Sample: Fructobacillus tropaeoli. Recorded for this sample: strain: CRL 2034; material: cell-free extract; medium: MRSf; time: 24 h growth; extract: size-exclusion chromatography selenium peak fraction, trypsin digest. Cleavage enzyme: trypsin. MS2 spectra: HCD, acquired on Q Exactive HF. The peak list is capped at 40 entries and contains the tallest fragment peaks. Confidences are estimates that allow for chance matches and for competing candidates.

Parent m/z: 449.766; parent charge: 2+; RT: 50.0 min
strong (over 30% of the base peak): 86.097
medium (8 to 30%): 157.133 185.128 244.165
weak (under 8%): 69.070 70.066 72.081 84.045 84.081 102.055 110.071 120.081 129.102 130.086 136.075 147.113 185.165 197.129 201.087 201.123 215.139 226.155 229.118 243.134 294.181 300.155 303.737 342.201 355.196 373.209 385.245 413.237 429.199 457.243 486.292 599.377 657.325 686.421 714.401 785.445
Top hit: IADLLEPK
Confidence in the match: near certain
Next best: none found
Modifications: none
Chemical formula: C41H71N9O13
Calculated mass: 897.5171 Da
Matched intensity: 85%
Bond coverage: 7 of 7
Species: Fructobacillus tropaeoli
Measured neutral mass: 897.517 Da
Peak assignments: P immonium at 70.07, E-H2O immonium at 84.05, K-NH3 immonium at 84.08, L/I immonium at 86.10, E immonium at 102.06, y1-H2O+ at 129.10, y1-NH3+ at 130.09, y1+ at 147.11, a2+ at 157.13, b2+ at 185.13, int(DL-CO) at 201.12, int(LE-CO) at 215.14, y2-H2O+ at 226.16, int(DL) at 229.12, int(LE) at 243.13, y2+ at 244.17, b3+ at 300.16, int(DLL) at 342.20, y3-H2O+ at 355.20, y3+ at 373.21, a4+ at 385.25, b4+ at 413.24, y4+ at 486.29, y5+ at 599.38, y6+ at 714.40, y7+ at 785.45